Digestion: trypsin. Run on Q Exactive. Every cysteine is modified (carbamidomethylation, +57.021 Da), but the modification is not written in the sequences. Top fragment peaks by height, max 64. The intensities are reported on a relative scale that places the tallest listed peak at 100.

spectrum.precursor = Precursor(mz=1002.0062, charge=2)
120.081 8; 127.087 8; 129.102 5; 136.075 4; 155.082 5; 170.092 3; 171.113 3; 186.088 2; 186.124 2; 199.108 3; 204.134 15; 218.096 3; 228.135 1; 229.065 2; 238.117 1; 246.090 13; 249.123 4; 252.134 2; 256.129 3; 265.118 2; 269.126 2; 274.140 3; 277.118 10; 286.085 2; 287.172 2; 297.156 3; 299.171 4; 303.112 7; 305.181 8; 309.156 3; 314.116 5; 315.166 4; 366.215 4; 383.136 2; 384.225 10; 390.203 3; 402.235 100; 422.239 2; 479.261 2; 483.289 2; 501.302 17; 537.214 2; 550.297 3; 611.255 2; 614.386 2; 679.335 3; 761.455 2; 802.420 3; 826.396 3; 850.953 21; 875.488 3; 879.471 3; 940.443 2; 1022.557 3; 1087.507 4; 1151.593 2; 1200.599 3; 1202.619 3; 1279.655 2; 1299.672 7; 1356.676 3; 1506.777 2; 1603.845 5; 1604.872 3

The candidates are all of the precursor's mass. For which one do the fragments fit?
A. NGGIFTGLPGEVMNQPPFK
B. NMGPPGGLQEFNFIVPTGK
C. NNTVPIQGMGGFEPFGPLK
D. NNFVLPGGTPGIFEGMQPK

Candidate B: NMGPPGGLQEFNFIVPTGK.

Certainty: 99%
Matched peaks: 120.08 -> immonium F | 127.09 -> internal GP-CO | 129.10 -> y1-H2O+ | 155.08 -> internal GP | 171.11 -> internal GL | 186.12 -> y2-H2O+ | 199.11 -> internal PT | 204.13 -> y2+ | 218.10 -> a2+ | 228.14 -> internal GGL | 229.07 -> b2-NH3+ | 238.12 -> internal PTG-H2O | 246.09 -> b2+ | 249.12 -> internal EF-CO | 252.13 -> internal GPP | 256.13 -> internal PTG | 277.12 -> internal EF | 286.09 -> b3-NH3+ | 287.17 -> y3-H2O+ | 299.17 -> internal GLQ | 303.11 -> b3+ | 305.18 -> y3+ | 309.16 -> internal GPPG | 383.14 -> b4-NH3+ | 384.23 -> y4-H2O+ | 402.24 -> y4+ | 422.24 -> internal PPGGL | 483.29 -> y5-H2O+ | 501.30 -> y5+ | 537.21 -> b6-NH3+ | 550.30 -> internal PPGGLQ | 611.26 -> b7+ | 614.39 -> y6+ | 761.46 -> y7+ | 802.42 -> y15++ | 850.95 -> y16++ | 879.47 -> y17++ | 1022.56 -> y9+ | 1279.66 -> y11+ | 1603.85 -> y15+